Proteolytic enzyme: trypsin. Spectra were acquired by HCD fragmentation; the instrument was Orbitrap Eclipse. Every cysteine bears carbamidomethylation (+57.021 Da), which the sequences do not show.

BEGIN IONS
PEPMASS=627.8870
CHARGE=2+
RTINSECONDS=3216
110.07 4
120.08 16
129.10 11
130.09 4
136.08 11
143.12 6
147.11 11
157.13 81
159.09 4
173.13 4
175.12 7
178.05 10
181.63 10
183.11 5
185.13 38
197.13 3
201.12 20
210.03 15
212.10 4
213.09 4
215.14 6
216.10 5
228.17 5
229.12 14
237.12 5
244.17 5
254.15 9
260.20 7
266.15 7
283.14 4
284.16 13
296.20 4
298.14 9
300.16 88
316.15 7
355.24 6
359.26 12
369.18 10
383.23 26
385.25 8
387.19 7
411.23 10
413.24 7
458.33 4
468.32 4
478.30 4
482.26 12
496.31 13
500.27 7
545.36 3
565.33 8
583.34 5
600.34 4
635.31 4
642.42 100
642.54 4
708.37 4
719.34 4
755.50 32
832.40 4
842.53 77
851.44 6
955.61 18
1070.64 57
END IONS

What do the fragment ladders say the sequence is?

Converting the precursor at m/z 627.8870 (2+) to neutral mass gives 1253.759 Da.

The y ladder begins at 19.018 (water plus a proton) and is read from the C-terminus:
y1 147.11: +128.09 = K
y2 260.20: +113.09 = L/I
y3 359.26: +99.06 = V
y4 458.33: +99.07 = V
y5 545.36: +87.03 = S
y6 642.42: +97.06 = P
y7 755.50: +113.08 = L/I
y8 842.53: +87.03 = S
y9 955.61: +113.08 = L/I
y10 1070.64: +115.03 = D
Step from the final y ion to the whole peptide (MH+): 184.13 = a gap (could be A + L/I, in either order)

Start at 1.007 (a proton) and follow the b series from the N-terminus:
b2 185.13: +184.12 = a gap (could be A + L/I, in either order)
b3 300.16: +115.03 = D
b4 413.24: +113.08 = L/I
b5 500.27: +87.03 = S

From these steps alone: [184.12 Da]DLSLPSVVLK. L = Leu or Ile.

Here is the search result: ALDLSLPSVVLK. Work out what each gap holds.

Gap 184.12 -> AL (184.121)
Its calculated mass is 1253.759 Da, and the precursor gives 1253.759.

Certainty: 0.99
Peak labels:
y1	147.11
y2	260.20
y3	359.26
y4	458.33
y5	545.36
y6	642.42
y7	755.50
y8	842.53
y9	955.61
y10	1070.64
b2	185.13
b3	300.16
b4	413.24
b5	500.27
y1-H2O	129.10
y1-NH3	130.09
b5-H2O	482.26
a2	157.13
a4	385.25
internal-LS-CO	173.13
internal-LS-H2O	183.11
internal-LS	201.12
internal-LD	229.12
internal-PSV-H2O	266.15
internal-PSV	284.16
internal-DLS-H2O	298.14
internal-DLS	316.15
internal-PSVV	383.23
internal-PSVVL	496.31